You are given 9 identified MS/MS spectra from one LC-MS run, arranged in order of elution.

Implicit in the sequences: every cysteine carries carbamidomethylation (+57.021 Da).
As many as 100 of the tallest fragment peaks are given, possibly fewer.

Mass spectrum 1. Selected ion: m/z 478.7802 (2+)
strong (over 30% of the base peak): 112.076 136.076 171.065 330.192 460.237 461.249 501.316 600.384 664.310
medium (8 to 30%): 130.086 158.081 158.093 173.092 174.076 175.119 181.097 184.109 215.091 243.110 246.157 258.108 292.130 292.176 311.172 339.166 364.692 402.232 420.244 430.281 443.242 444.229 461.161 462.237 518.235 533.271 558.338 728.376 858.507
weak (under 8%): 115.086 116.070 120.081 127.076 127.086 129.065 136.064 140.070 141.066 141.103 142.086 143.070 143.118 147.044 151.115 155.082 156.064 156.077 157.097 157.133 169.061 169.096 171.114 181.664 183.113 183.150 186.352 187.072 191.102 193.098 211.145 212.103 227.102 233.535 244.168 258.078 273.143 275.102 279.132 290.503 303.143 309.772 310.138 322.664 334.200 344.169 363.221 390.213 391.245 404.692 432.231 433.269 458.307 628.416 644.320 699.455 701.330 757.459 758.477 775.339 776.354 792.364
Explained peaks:
| m/z | ion |
|---|---|
| 600.384 | y6 |
| 501.316 | y5 |
| 175.119 | y1 |
| 246.157 | y2 |
| 430.281 | y4 |
| 158.093 | y1-NH3 |
| 258.108 | b3 |
| 339.166 | b4-H2O |
| 699.455 | y7 |
| 187.072 | b2 |
| 169.061 | b2-H2O |
Best hit: EGAVVALAAR
Estimated probability: 90%

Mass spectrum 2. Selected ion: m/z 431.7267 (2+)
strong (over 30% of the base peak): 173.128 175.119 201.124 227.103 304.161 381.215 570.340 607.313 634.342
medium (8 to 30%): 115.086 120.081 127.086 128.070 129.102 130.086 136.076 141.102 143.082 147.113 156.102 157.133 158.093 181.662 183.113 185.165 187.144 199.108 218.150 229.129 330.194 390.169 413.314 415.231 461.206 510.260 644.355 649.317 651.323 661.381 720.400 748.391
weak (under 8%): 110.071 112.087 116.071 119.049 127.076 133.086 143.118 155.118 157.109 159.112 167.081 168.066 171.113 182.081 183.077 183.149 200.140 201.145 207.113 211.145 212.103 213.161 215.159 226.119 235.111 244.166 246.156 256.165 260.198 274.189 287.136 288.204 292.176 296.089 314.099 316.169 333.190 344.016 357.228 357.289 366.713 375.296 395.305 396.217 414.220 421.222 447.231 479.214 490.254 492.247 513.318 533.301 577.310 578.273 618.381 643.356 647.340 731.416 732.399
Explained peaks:
| m/z | ion |
|---|---|
| 175.119 | y1 |
| 634.342 | y6 |
| 229.129 | y2-NH3 |
| 158.093 | y1-NH3 |
| 246.156 | y2 |
| 333.190 | y3 |
| 731.416 | y7 |
| 157.109 | y1-H2O |
| 533.301 | y5 |
| 112.087 | Imm-R-NH3 |
Best hit: MPTSLSAR
Estimated probability: 85%
Not ruled out: anything else (prob. 15%)

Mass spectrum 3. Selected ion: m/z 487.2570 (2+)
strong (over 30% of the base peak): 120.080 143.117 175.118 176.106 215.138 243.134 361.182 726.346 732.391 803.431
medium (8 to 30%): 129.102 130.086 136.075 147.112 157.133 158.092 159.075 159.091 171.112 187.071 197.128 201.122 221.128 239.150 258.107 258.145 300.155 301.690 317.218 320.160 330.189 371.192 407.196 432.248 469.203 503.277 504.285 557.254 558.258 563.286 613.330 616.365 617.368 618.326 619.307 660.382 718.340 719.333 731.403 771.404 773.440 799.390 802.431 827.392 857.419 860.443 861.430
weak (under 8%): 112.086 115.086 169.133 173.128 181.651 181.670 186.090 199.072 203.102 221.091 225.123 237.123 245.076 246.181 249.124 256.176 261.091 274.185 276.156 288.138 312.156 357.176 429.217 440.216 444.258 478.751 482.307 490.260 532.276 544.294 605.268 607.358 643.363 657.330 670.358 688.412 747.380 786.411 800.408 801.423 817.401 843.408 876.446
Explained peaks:
| m/z | ion |
|---|---|
| 175.118 | y1 |
| 361.182 | y3 |
| 613.330 | b5 |
| 718.340 | y6 |
| 239.150 | b2-NH3 |
| 158.092 | y1-NH3 |
| 799.390 | b7 |
| 857.419 | y7-NH3 |
| 670.358 | b6 |
| 256.176 | b2 |
| 112.086 | Imm-R-NH3 |
Best hit: VRLEDGER
Estimated probability: 90%
Probable co-eluting peptide: FTYGVMEK [z=2] - y1 147.112, b2 249.124, y2 276.156, y3 407.196, y5 563.286, y6 726.346, y7 827.392

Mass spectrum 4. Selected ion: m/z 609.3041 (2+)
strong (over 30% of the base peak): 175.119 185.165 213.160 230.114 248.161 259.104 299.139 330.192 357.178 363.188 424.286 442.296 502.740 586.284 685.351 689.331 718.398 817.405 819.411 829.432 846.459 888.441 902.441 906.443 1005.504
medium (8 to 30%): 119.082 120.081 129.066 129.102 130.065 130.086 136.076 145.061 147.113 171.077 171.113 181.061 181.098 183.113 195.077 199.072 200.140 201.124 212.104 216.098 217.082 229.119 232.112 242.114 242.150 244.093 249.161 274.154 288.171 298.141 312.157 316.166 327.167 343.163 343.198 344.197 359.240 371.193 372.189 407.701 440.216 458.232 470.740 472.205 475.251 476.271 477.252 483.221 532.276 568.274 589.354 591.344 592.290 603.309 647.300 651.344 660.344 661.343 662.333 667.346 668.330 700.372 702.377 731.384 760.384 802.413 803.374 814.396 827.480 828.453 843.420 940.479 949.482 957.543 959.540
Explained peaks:
| m/z | ion |
|---|---|
| 586.284 | y5-NH3 |
| 817.405 | y7 |
| 175.119 | y1 |
| 888.441 | y8 |
| 685.351 | y6-NH3 |
| 702.377 | y6 |
| 359.240 | y3 |
| 199.072 | b2-H2O |
| 603.309 | y5 |
| 312.157 | b3-H2O |
| 217.082 | b2 |
Best hit: ESLADVEDAIR
Estimated probability: 90%
Probable co-eluting peptide: SGNLQELIDTK [z=2] - b2 145.061, y1 147.113, y2 248.161, b3 259.104, y3 363.188, b4 372.189, y4 476.271, y5 589.354, y6 718.398, y7 846.459, y8 959.540

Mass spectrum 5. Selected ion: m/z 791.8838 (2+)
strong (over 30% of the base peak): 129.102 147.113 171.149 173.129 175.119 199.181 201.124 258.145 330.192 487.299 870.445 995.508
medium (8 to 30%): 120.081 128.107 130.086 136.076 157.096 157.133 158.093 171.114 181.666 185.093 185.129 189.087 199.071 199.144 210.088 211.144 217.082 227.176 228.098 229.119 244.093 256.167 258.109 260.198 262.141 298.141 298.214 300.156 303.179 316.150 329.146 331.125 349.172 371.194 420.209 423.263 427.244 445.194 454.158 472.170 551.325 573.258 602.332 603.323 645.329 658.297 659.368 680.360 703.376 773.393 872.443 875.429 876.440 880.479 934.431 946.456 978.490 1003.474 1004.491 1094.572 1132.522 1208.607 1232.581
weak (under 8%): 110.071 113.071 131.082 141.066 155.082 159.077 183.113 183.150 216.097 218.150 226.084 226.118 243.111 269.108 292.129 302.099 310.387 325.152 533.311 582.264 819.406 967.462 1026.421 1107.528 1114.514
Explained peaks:
| m/z | ion |
|---|---|
| 995.508 | y8 |
| 129.102 | y1-H2O |
| 147.113 | y1 |
| 880.479 | y7 |
| 130.086 | y1-NH3 |
| 551.325 | y4 |
| 260.198 | y2 |
| 423.263 | y3 |
| 228.098 | b3-H2O |
| 1094.572 | y9 |
| 136.076 | Imm-Y |
| 1208.607 | y10 |
| 680.360 | y5 |
| 978.490 | y8-NH3 |
| 472.170 | b5-NH3 |
| 131.082 | a2 |
| 159.077 | b2 |
| 533.311 | y4-H2O |
| 141.066 | b2-H2O |
Best hit: GTSENVDSIEQYLK
Estimated probability: 99%

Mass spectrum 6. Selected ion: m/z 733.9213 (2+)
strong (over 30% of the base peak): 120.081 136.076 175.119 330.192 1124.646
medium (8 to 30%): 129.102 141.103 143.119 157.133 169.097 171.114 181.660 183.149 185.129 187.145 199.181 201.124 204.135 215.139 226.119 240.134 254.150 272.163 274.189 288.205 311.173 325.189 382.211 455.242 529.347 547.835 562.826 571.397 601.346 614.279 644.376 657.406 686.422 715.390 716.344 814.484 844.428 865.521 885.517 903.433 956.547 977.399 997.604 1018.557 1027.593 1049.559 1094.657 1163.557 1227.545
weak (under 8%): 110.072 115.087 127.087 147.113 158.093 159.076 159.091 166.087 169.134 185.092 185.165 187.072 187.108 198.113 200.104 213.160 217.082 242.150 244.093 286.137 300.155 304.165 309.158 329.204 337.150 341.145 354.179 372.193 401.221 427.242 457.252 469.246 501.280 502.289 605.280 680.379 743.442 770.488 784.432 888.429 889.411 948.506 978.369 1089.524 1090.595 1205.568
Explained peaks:
| m/z | ion |
|---|---|
| 1124.646 | y12 |
| 175.119 | y1 |
| 254.150 | b3-H2O |
| 956.547 | y10 |
| 885.517 | y9 |
| 1027.593 | y11 |
| 814.484 | y8 |
| 157.133 | a2 |
| 240.134 | int APA |
| 529.347 | y5 |
| 311.173 | int APAA |
| 185.129 | b2 |
| 325.189 | b4-H2O |
| 644.376 | y6 |
| 382.211 | int PAAAA |
| 562.826 | y12++ |
| 272.163 | b3 |
| 743.442 | y7 |
| 242.150 | int AAV |
| 1090.595 | b13-H2O |
| 158.093 | y1-NH3 |
Best hit: ALSAPAAAAVDAVIAR
Estimated probability: 99%

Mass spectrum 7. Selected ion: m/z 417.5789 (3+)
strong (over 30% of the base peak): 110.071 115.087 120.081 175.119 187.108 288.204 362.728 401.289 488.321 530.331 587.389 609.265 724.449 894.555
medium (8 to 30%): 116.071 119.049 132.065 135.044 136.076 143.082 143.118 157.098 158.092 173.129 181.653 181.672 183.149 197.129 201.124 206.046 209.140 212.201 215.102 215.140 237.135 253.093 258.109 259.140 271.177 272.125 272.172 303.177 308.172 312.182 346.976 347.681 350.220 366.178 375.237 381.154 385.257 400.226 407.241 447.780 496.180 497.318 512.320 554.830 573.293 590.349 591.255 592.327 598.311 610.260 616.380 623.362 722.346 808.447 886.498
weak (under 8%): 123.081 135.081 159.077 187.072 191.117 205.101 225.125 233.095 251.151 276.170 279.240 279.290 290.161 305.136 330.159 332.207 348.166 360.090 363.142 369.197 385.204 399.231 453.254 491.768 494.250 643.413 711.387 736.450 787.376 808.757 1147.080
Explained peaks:
| m/z | ion |
|---|---|
| 587.389 | y5 |
| 175.119 | y1 |
| 488.321 | y4 |
| 362.728 | y6++ |
| 724.449 | y6 |
| 110.071 | Imm-H |
| 115.087 | a2 |
| 187.108 | int DV-CO |
| 894.555 | y8 |
| 447.780 | y8++ |
| 259.140 | y2-NH3 |
| 237.135 | int HV |
| 272.125 | int DVG |
| 173.129 | int VT-CO |
| 158.092 | y1-NH3 |
| 308.172 | int GLH |
| 497.318 | y9++ |
| 209.140 | int HV-CO |
| 258.109 | b3 |
| 375.237 | y3 |
| 143.082 | b2 |
| 554.830 | y10++ |
| 201.124 | int VT |
| 407.241 | int VGLH |
| 215.102 | int DV |
| 350.220 | int LHV |
| 590.349 | y11++ |
| 157.098 | int VG |
| 276.170 | y2 |
| 159.077 | int AD-CO |
| 251.151 | int LH |
| 187.072 | int AD |
Best hit: AADVGLHVIVTR
Estimated probability: 99%

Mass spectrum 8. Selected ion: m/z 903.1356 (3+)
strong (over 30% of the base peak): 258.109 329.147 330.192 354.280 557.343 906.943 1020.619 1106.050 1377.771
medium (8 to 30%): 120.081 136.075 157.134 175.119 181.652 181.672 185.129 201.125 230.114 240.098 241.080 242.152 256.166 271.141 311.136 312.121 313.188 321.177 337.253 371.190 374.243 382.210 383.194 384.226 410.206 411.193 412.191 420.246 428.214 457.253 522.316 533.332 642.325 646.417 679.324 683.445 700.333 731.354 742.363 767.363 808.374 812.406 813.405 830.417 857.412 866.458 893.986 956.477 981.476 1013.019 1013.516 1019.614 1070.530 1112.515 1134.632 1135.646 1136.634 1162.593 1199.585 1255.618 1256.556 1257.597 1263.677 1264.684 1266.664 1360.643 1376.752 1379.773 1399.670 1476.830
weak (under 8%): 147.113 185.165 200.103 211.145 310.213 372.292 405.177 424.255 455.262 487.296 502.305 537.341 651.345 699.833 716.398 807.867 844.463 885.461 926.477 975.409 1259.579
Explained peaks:
| m/z | ion |
|---|---|
| 557.343 | y5 |
| 1106.050 | y20++ |
| 906.943 | y16++ |
| 956.477 | y17++ |
| 1070.530 | y19++ |
| 1162.593 | y21++ |
| 642.325 | y11++ |
| 1013.516 | y18++ iso1 |
| 185.129 | b2 |
| 175.119 | y1 |
| 384.226 | b4 |
| 1013.019 | y18++ |
| 271.141 | int AAQ |
| 157.134 | a2 |
| 857.412 | y15++ |
| 313.188 | int AQL |
| 256.166 | b3 |
| 699.833 | y12++ |
| 807.867 | y14++ |
Best hit: IAAQLADLVVVTDDNPRDEDPTAIR
Estimated probability: 99%
Probable co-eluting peptide: QEAVLEDPYILLVSSK [z=2] - y1 147.113, b2 258.109, y3 321.177, b3 329.147, y4 420.246, b4 428.214, y5 533.332, y6 646.417, y9 1019.614

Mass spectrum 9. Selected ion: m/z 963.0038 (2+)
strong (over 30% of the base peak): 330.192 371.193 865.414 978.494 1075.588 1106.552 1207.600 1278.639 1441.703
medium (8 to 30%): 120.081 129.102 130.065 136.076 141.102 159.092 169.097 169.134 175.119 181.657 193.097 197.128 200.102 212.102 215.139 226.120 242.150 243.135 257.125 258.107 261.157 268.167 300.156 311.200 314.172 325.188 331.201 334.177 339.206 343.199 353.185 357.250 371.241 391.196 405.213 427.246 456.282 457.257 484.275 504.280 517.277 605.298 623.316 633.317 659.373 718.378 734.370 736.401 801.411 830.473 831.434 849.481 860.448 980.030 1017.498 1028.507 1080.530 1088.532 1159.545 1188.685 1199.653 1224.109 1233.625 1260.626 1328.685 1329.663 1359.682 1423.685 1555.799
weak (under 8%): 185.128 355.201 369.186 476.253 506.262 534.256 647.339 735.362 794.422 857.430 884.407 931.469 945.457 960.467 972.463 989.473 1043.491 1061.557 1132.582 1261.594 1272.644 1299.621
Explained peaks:
| m/z | ion |
|---|---|
| 1441.703 | y14-NH3 |
| 175.119 | y1 |
| 257.125 | b3 |
| 1088.532 | y10 |
| 1555.799 | y15 |
| 159.092 | Imm-W |
| 200.102 | b2 |
| 517.277 | y5 |
| 353.185 | b4-NH3 |
| 1017.498 | y9 |
| 1359.682 | y13 |
| 1272.644 | y12 |
Best hit: AQGLPVSAIAWGAWGEVGR
Estimated probability: 98%
Probable co-eluting peptide: GYLANQENVMNPATWSGTGVVASHMTATEITNELNK [z=4] - y2 261.157, b3 334.177, b4 405.213, y6 718.378, b9 989.473, y10 1132.582

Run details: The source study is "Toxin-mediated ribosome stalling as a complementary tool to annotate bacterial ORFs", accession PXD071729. The material is from Mycobacterium tuberculosis H37Rv. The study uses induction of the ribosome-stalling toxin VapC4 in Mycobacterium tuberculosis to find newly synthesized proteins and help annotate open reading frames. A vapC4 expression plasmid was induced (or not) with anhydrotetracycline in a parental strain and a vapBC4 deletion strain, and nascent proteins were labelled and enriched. Proteolysis: trypsin. Source instrument: Orbitrap Eclipse.